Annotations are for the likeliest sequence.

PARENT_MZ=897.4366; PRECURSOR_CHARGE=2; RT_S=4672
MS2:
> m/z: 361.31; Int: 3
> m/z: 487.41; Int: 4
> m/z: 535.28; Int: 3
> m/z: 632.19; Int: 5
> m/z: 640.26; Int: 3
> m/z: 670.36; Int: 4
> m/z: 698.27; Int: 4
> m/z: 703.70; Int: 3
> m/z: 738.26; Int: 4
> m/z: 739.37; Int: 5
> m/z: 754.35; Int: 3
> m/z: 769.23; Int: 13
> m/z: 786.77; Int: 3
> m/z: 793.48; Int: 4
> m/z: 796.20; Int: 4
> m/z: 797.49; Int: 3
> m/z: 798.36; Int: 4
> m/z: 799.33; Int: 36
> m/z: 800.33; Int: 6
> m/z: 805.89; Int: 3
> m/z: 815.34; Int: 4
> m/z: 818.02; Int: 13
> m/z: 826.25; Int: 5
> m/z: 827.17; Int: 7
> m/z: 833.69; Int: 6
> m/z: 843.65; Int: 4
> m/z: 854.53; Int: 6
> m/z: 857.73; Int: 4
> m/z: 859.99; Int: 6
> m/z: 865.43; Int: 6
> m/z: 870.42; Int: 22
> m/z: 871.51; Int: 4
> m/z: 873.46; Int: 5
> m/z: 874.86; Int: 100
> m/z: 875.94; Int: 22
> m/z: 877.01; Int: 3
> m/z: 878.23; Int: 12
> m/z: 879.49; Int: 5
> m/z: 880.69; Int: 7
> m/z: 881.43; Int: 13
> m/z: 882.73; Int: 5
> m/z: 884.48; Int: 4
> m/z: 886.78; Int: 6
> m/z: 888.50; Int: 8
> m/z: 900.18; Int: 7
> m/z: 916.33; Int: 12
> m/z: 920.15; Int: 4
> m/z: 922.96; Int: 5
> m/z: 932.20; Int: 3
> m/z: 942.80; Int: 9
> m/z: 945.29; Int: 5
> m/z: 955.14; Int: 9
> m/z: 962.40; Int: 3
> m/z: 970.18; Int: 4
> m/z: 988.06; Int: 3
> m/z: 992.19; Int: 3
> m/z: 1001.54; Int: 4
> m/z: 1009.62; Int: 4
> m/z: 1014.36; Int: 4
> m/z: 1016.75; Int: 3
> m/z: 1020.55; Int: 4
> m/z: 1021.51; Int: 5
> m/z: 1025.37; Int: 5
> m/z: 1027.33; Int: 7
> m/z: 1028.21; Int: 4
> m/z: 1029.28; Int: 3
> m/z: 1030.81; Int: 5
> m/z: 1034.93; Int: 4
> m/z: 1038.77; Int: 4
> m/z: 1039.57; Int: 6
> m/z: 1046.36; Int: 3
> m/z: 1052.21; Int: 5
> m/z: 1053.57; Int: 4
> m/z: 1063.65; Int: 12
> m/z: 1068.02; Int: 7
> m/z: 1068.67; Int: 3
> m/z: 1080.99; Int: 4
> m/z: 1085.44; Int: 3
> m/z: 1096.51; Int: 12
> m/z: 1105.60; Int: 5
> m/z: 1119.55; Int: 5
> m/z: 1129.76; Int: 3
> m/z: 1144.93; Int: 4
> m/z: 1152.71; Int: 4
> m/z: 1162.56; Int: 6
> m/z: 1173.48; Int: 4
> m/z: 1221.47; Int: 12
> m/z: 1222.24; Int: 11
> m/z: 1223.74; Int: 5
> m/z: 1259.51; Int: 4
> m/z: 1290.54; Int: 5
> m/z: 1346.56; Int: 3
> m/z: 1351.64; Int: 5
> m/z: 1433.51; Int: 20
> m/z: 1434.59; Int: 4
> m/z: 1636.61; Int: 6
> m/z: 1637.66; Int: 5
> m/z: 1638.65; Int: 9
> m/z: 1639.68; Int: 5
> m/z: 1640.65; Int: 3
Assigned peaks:
| m/z | ion |
|---|---|
| 535.28 | b3 |
| 632.19 | y4 |
| 698.27 | b4 |
| 769.23 | b5 |
| 878.23 | y6 |
| 916.33 | b6 |
| 1025.37 | y7 |
| 1063.65 | b7 |
| 1096.51 | y8 |
| 1162.56 | b8 |
| 1259.51 | y9 |
| 1290.54 | b9 |
| 1346.56 | y10 |
| 1433.51 | y11 |
| 1434.59 | y11 iso1 |
First choice: [+229.1629]-MSSYAFFVQTC[+125.0477]R, probability 90%
PTMs: a TMT 6/10/11-plex tag on the N-terminus and N-ethylmaleimide on C11 | Formula: C78[13C]4H121N18[15N]O22S2 | Calculated mass: 1792.8480 Da | Matched intensity: 17% | Backbone bonds with an ion: 9 of 11 | Precursor neutral mass: 1792.859 Da | Stretches of unproven order: T10-R12

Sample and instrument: This sample is of Mus musculus origin. The study developed a mass spectrometric method to detect selenium incorporated into proteins in place of sulfur, focusing on thermogenic adipose tissue in mice. It examined facultative selenocysteine incorporation at cysteine sites such as UCP1 C253 and the effect of dietary selenium supplementation. Proteolytic enzyme: trypsin. Instrument: LTQ Orbitrap Velos, CID. Low-resolution MS/MS; allow 0.5 m/z on fragment masses.